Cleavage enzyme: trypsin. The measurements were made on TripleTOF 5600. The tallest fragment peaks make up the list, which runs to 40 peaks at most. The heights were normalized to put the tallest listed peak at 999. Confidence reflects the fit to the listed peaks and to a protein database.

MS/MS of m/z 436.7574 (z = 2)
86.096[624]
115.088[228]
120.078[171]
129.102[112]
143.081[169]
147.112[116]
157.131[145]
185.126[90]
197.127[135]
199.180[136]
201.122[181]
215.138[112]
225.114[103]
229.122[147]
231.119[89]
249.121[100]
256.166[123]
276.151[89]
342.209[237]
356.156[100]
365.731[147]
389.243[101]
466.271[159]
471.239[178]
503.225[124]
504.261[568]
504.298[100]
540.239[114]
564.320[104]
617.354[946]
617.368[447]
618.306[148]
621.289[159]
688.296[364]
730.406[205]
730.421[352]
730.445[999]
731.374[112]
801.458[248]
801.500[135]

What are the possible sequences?
AAILDLEK
Reliability: 0.99

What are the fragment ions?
[(86.096, "imm(L/I)"), (115.088, "a2"), (129.102, "y1-H2O"), (143.081, "b2"), (147.112, "y1"), (185.126, "int(AI)"), (256.166, "b3"), (276.151, "y2"), (389.243, "y3"), (466.271, "b5-H2O"), (504.261, "y4"), (617.354, "y5"), (730.445, "y6"), (801.458, "y7")]